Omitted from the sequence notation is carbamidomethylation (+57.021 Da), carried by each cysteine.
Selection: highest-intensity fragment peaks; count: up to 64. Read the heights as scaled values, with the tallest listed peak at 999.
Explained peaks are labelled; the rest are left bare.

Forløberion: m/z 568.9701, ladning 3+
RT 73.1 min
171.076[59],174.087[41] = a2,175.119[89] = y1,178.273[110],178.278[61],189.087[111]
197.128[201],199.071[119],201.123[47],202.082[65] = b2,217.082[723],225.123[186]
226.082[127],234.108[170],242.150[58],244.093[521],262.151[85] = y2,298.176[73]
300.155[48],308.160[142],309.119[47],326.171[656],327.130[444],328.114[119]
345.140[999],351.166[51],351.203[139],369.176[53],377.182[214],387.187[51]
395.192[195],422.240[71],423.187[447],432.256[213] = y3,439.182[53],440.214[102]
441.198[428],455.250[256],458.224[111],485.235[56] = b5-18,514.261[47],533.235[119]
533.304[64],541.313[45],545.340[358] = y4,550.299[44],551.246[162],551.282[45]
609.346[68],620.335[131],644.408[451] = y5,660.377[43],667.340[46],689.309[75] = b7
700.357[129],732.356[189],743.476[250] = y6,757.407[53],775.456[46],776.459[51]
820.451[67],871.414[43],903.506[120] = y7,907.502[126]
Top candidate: NSSTIADLCVVLK(+42.01)SR
Est. probability: 0.90
Competing matches: nothing close
Monoisotopic mass: 1703.8876 Da; Mass error: +0.5 ppm; Matched intensity: 17%; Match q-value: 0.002; Protein's organism: Saccharomyces cerevisiae; Residues the ladder does not order: N1-S2, S3-D7

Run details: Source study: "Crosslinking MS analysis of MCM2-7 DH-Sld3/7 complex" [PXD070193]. Material from Saccharomyces cerevisiae was analysed. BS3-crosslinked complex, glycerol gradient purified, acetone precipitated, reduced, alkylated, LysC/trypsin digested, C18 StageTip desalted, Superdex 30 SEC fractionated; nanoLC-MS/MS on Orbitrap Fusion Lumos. Sample conditions: run type: fraction series; material: purified MCM2-7 double hexamer-Sld3/Sld7 protein complex; treatment: BS3 crosslinking; dose: 5 mM BS3; extract: tryptic peptides, size exclusion enriched crosslinked peptides; fraction: SEC fraction 10. The peptides result from digestion with trypsin. MS used: Orbitrap Fusion Lumos.